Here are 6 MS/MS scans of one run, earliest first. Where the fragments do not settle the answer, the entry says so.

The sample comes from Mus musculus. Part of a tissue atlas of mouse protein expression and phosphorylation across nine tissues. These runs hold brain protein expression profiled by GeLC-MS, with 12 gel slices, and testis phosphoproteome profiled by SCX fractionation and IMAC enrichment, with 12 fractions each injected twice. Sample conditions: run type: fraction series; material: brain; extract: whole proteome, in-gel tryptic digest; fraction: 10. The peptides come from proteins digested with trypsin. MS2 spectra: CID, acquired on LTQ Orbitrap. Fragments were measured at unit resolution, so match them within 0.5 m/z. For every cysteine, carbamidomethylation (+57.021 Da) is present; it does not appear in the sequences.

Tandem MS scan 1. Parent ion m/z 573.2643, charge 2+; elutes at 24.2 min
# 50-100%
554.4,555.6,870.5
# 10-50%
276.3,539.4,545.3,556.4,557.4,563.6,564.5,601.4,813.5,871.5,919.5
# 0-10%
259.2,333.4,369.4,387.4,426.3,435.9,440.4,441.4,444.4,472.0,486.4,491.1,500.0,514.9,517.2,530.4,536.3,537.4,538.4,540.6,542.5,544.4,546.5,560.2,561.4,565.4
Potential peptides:
1. FQGPDN(+0.98)GQGPK (tentative, 45%)
Observed mass: 1144.514 Da
Identified fragments:
y5	486.4
y6 +N(+0.98)	601.4
y8 +PD	813.5
y9 +G	870.5
y9^2	435.9
y10^2 +Q	500.0
b2 +FQ	276.3
b3 +G	333.4
b5 +PD	545.3
b2-17	259.2
prec-18^2	564.5
b5+i	546.5
y9+i	871.5

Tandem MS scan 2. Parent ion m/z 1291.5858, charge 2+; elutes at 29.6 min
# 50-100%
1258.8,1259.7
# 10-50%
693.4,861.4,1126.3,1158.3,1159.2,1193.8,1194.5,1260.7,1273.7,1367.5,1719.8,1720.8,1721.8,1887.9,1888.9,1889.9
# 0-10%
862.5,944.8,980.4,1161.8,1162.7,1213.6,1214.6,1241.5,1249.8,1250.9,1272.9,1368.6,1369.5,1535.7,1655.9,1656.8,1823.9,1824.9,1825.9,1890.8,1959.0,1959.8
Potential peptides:
1. GHAPSTAAPAPSPAPM(+15.99)SSSVQSDEER via the M+2 peak (good, 85%)
PTMs: oxidation on M16
Bonds covered: 7 of 25
Observed mass: 2581.157 Da (M+2 peak)
Order not fixed by the main ion series: G1-H2, P4-A7, P9-A10, P11-S12, P13-A14, P15-R26
Identified fragments:
y12	1367.5
y14 +PA	1535.7
y16 +PS	1719.8
y18 +PA	1887.9
y19 +A	1959.0
y23^2	1158.3
y24^2 +A	1193.8
b8	693.4
b10 +PA	861.4
b14	1213.6
y12+i	1368.6
y16+i	1720.8
y18+i	1888.9

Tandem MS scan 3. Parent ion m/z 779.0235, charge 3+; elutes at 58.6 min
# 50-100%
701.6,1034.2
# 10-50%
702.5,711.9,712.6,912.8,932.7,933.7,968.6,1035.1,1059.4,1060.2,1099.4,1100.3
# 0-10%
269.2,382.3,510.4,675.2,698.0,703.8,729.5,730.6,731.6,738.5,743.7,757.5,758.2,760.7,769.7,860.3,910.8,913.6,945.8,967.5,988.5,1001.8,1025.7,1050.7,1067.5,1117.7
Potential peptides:
1. HMMAFIEQEAN(+0.98)EKAEEIDAK (fair, 80%)
2. HMMAFIEQ(+0.98)EANEKAEEIDAK (speculative, 5%)
Observed mass: 2334.049 Da
Identified fragments (top candidate):
y13^2	738.5
y16^2 +FIE	932.7
y17^2 +A	968.6
y18^2 +M	1034.2
b2 +HM	269.2
b7	860.3
b8 +Q	988.5
b9 +E	1117.7
b17^2	1001.8
b18^2 +D	1059.4
y7-18	757.5
y13-18^2	729.5
b3-18	382.3
b9-18 or y19^2	1099.4

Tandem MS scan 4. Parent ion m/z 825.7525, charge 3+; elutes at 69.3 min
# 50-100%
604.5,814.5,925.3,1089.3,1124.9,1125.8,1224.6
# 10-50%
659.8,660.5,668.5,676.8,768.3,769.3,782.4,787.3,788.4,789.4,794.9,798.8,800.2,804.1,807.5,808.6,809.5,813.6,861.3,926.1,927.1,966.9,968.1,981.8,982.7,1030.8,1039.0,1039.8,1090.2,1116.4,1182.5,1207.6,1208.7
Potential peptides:
1. LNATNIELATVQPGQN(+0.98)FHMFTK (tentative, 50%)
2. LNATNIELATVQPGQ(+0.98)NFHMFTK (speculative, 30%)
Observed mass: 2474.236 Da
Identified fragments (top candidate):
y10	1207.6
y10^2	604.5
y11^2 +Q	668.5
y13^2 +TV	768.3
y14^2 +A	804.1
y17^2 +IEL	981.8
y18^2 +N	1039.0
y19^2 +T	1089.3
y20^2 +A	1124.9
y21^3 +N	788.4
y7 or y16^2	925.3

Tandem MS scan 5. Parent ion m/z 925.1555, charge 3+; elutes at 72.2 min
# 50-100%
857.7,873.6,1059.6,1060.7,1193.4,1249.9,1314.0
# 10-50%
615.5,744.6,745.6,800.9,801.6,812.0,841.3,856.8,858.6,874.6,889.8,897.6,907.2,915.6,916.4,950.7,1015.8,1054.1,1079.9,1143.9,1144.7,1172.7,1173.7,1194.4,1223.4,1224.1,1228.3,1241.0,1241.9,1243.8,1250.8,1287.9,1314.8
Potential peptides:
1. YKPIILTDDQVDQALWEEQVLQK via the M+1 peak (fair, 75%)
2. YKPIILTDDQ(+0.98)VDQALWEEQVLQK (speculative, 5%)
Observed mass: 2772.445 Da (M+1 peak)
Identified fragments (top candidate):
y7	873.6
y8 +W	1059.6
y9 +L	1172.7
y10 +A	1243.8
b14^2	800.9
b16^2 +LW	950.7
b19^2 +EEQ	1143.9
b20^2 +V	1193.4
b21^2 +L	1249.9
b22^2 +Q	1314.0
y5 or b5	615.5
y14^2 or b15^2	857.7
y18^2 or b18^2	1079.9
y7+i	874.6
y8+i	1060.7
y9+i	1173.7

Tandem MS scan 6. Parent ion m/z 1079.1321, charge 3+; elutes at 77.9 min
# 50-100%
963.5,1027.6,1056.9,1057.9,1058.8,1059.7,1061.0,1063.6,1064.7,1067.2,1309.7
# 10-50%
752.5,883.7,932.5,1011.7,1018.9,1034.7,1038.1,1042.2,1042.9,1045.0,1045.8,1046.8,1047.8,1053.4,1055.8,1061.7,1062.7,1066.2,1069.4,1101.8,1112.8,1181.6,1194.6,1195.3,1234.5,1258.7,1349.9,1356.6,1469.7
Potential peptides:
1. QFASWFDEAVQCPDIGEANAMCVATCTR via the M+1 peak (tentative, 55%)
Observed mass: 3234.374 Da (M+1 peak)
Identified fragments:
y9	1069.4
y16^2	883.7
y17^2 +C	963.5
y18^2 +Q	1027.6
y20^2 +AV	1112.8
y22^2 +DE	1234.5
b8	1011.7
b10 +AV	1181.6
b11 +Q	1309.7
b12 +C	1469.7
b24^2	1349.9